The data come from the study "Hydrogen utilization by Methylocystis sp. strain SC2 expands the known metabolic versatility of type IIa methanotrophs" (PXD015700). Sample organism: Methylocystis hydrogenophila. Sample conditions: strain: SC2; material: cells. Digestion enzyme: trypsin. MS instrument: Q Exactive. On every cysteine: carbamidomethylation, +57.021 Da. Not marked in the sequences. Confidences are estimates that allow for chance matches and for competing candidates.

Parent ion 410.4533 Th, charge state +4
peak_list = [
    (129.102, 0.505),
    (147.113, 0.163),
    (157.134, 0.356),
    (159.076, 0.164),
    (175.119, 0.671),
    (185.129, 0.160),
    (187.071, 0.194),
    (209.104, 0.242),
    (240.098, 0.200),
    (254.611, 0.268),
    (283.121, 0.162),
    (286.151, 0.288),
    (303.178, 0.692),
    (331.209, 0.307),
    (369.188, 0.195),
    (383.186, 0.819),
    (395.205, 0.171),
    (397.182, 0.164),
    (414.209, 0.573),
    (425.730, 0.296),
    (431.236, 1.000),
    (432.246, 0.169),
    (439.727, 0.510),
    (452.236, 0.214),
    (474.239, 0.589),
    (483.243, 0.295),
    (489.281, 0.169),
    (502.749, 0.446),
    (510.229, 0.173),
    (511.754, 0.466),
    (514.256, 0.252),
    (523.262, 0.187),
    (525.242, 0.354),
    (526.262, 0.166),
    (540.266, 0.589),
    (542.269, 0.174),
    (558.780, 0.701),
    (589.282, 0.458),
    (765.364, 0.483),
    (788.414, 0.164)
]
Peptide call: ASHRPSELSGGEQQR
Conf.: 99%
Modifications: none; Theoretical neutral mass: 1637.7870 Da; Mass error: -1.8 ppm; Explained intensity: 59%; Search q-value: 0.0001; Measured neutral mass: 1637.784 Da; Order taken from the database: H3-R4, P5-E7
Matched peaks: 159.076 b2, 175.119 y1, 187.071 internal-GE, 286.151 y2-NH3, 303.178 y2, 383.186 b7^2, 414.209 y3-NH3, 431.236 y3, 439.727 b8^2, 452.236 b4, 474.239 b9-H2O^2, 483.243 b9^2, 502.749 b10-H2O^2, 511.754 b10^2, 523.262 y14^3, 540.266 b11^2, 542.269 y4-H2O, 765.364 b7